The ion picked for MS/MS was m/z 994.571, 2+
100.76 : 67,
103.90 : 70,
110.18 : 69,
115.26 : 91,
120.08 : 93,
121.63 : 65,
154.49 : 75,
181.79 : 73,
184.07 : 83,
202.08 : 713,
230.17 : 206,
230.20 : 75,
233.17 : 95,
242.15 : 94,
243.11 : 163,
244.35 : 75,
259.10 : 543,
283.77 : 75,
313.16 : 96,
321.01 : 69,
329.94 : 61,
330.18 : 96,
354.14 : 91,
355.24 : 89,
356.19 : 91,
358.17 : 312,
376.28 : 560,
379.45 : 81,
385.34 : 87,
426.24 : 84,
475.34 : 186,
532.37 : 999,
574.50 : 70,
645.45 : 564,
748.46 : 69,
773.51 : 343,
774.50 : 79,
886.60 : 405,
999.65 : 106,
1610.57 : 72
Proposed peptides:
* NSGVLFENQLLQIGVK(tmt), probability 99%
Modified residues: a TMT 6/10/11-plex tag on K16
Formula: C87[13C]4H151N22[15N]O26
Monoisotopic mass: 1987.1305 Da
Backbone bonds with an ion: 9 of 15
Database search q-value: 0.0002
Source protein: AP-2 complex subunit alpha-1 (Ap2a1, P17426)
Precursor neutral mass: 1987.127 Da
Peaks accounted for:
532.37 y3+
202.08 b2+
645.45 y4+
376.28 y1+
259.10 b3+
886.60 y6+
773.51 y5+
358.17 b4+
230.17 cleaved tag
475.34 y2+
243.11 int(NQ)
330.18 a4+
242.15 int(QL)
120.08 imm F
356.19 int(NQL)
355.24 int(QLL)
184.07 b2-H2O+

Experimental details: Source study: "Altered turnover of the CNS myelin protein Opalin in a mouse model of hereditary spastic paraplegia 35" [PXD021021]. The sample is from Mus musculus. Recorded for this sample: material: brain myelin; mixed conditions: wild type and FA2H knockout at 6, 13 and 17 months. Proteolysis: trypsin. What were the spectra measured on? LTQ Orbitrap Velos. Note that fragments of known charge are reported as if singly charged.